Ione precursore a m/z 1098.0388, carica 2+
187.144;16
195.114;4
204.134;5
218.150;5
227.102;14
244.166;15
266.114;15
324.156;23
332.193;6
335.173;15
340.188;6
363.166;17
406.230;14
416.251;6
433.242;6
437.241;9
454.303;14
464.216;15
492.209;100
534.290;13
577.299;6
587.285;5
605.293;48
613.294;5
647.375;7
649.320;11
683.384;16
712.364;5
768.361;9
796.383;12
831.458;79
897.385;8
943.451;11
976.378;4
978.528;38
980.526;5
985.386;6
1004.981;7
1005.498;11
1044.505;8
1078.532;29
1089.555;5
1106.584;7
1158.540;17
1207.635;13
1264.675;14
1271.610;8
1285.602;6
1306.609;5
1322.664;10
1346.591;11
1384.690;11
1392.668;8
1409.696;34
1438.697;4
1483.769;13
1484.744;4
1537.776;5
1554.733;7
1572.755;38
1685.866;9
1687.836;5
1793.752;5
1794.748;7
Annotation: y2 (218.15); y4 (406.23); y5 (534.29); y6 (647.38); y8 (831.46); y9 (978.53); y10 (1106.58); y11 (1207.64); y12 (1322.66); y13 (1409.70); y14 (1572.76); y10-NH3 (1089.56); y13-NH3 (1392.67); y14-H2O (1554.73); b3-NH3 (266.11); b4-NH3 (363.17); b5-NH3 (492.21); b6-NH3 (605.29); b7-NH3 (768.36); b12-NH3 (1346.59); int. PP (195.11); int. PE (227.10); int. PPE (324.16); int. PEI (340.19); int. PPEI (437.24)
Suggested sequence: QGPPEIYSDTQFPSLQSTAK selected as M+1 (confidence 90%)
Modified residues: none
Molecular formula: C97H148N24O34
Calculated mass: 2193.0590 Da
Share of listed intensity explained: 60%
Bond coverage: 11 of 19
Neutral mass: 2194.063 Da (M+1 peak)

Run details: Derived from Homo sapiens. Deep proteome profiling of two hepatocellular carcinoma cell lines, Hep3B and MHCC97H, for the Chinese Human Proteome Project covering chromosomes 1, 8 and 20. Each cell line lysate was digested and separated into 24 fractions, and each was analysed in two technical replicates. Fragmentation method: HCD.